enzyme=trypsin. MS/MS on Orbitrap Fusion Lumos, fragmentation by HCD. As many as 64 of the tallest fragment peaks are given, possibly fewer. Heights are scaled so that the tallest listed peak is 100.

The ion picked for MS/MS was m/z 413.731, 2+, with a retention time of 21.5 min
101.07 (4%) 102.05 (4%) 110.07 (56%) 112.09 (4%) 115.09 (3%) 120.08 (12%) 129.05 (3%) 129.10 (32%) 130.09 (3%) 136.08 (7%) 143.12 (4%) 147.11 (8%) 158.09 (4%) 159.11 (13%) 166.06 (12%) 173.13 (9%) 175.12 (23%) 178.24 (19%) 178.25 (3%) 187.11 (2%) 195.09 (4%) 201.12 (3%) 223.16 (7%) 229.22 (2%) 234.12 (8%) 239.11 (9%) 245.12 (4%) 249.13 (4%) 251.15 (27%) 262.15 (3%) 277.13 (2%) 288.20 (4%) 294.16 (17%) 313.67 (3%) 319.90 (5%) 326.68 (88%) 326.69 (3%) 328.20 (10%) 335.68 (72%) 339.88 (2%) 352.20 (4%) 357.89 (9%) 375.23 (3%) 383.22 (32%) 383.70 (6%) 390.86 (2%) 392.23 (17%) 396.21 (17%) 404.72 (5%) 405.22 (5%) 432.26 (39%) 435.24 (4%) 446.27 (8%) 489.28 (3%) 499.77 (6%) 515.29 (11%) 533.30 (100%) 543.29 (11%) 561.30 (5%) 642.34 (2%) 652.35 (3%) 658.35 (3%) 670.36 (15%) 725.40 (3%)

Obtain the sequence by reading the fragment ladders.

The precursor ion at m/z 413.731 carries charge 2+, so its neutral mass is 825.447 Da.

Series: y; read from: C-terminus; start: water plus a proton (19.018):
y1 175.12: +156.10 = R
y2 262.15: +87.03 = S
y3 375.23: +113.08 = L/I
y4 432.26: +57.03 = G
y5 533.30: +101.04 = T
y6 670.36: +137.06 = H
MH+ exceeds the last y ion by 156.09, corresponding to a gap that fits R, or G + V (order open)

These steps get as far as [gap 156.09]HTGLSR, leaving the gaps open. L = Leu or Ile.

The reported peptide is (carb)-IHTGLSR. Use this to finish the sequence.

156.09 = (carb)-I (calculated 156.090)
The peptide's calculated mass is 825.446 Da.

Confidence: 0.85
Assignments: immonium H = 110.07 | immonium R-NH3 = 112.09 | a1 = 129.10 | y1-NH3 = 158.09 | int. LS-CO = 173.13 | y1 = 175.12 | int. LS = 201.12 | int. HT = 239.11 | y2-NH3 = 245.12 | y2 = 262.15 | b2 = 294.16 | y6(2+) = 335.68 | y3 = 375.23 | parent-H2O(2+) = 404.72 | parent-NH3(2+) = 405.22 | y4 = 432.26 | y5-H2O = 515.29 | y5 = 533.30 | y6 = 670.36